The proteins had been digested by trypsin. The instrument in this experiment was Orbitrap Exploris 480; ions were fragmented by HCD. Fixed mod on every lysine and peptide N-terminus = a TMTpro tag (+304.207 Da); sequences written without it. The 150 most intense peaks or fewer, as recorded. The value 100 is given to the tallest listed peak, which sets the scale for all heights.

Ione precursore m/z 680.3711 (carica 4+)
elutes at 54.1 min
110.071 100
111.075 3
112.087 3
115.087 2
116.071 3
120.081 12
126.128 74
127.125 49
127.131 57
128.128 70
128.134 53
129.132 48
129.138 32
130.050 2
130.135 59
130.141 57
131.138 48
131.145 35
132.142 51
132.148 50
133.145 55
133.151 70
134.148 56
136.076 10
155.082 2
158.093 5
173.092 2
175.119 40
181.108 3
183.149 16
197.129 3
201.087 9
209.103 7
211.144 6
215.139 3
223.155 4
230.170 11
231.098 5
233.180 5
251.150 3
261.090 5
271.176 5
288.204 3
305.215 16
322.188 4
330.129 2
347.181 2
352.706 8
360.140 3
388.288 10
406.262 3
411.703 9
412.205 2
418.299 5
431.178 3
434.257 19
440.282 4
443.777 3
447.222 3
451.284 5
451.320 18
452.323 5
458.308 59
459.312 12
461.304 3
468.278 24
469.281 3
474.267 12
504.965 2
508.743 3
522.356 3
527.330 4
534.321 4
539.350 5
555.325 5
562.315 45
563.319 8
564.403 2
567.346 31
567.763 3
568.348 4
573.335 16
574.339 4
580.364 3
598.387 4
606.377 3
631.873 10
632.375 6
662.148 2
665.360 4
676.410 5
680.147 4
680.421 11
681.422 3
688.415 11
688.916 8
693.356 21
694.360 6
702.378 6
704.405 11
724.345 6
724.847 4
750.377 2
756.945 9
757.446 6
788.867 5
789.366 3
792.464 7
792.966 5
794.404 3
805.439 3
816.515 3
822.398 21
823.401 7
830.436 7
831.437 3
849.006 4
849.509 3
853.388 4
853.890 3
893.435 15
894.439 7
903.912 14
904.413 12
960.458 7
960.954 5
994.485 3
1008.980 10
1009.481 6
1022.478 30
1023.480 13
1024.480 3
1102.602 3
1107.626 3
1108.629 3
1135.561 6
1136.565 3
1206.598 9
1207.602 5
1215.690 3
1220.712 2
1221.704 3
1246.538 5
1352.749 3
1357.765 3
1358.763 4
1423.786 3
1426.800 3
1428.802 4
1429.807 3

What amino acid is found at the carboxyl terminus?
R = arginine.

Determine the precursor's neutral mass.
That works out to 2717.455 Da: (m/z − 1.00728) × 4.

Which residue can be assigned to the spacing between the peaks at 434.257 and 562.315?
The spacing of 128.058 matches glutamine (Q), whose residue mass is 128.059.

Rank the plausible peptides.
EQMEAEIAHLKQEN[Deamidated]GILR [99%]

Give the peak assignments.
- imm(H), 110.07
- reporter ion, 126.13
- reporter ion, 133.15
- reporter ion, 128.13
- reporter ion, 130.14
- y4+, 458.31
- reporter ion, 127.13
- reporter ion, 130.14
- reporter ion, 134.15
- reporter ion, 133.15
- reporter ion, 128.13
- reporter ion, 132.14
- reporter ion, 132.15
- reporter ion, 127.13
- reporter ion, 131.14
- reporter ion, 129.13
- b2+, 562.32
- y1+, 175.12
- reporter ion, 131.15
- reporter ion, 129.14
- b6+, 1022.48
- b3+, 693.36
- b4+, 822.40
- b1+, 434.26
- tag ion, 305.22
- y5+, 573.34
- b5+, 893.44
- b6+ isotope, 1023.48
- y4+ isotope, 459.31
- y9++, 688.42
- y8++, 631.87
- y10++, 756.95
- internal EA, 201.09
- b8+, 1206.60
- b2+ isotope, 563.32
- y9++ isotope, 688.92
- b4+ isotope, 823.40
- y7+, 830.44
- internal AH, 209.10
- y11++, 792.46
- b5+ isotope, 894.44
- y10++ isotope, 757.45
- y8++ isotope, 632.38
- y6+, 702.38
- b7+, 1135.56
- b3+ isotope, 694.36
- internal ME, 261.09
- b8+ isotope, 1207.60
- y11++ isotope, 792.97
- y2-NH3+, 271.18
- y1-NH3+, 158.09
- internal HL-CO, 223.16
- a3+, 665.36
- y5+ isotope, 574.34
- internal IAH, 322.19
- y12++, 849.01
- a2+, 534.32
- b6+ 2nd isotope, 1024.48
- y7+ isotope, 831.44
- imm(H) isotope, 111.08
- a4+, 794.40
- internal HL, 251.15
- internal KQEN[Deamidated], 805.44
- b7+ isotope, 1136.57
- a1+, 406.26
- internal AH-CO, 181.11
- a6+, 994.49
- imm(R-NH3), 112.09
- y2+, 288.20
- y12++ isotope, 849.51
- internal EAE, 330.13
- y10+++, 504.97
- internal EA-CO, 173.09

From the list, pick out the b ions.
b1, b2, b3, b4, b5, b6, b7 and b8.

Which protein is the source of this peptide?
Kinectin (KTN1, Q86UP2), residues 413 to 430.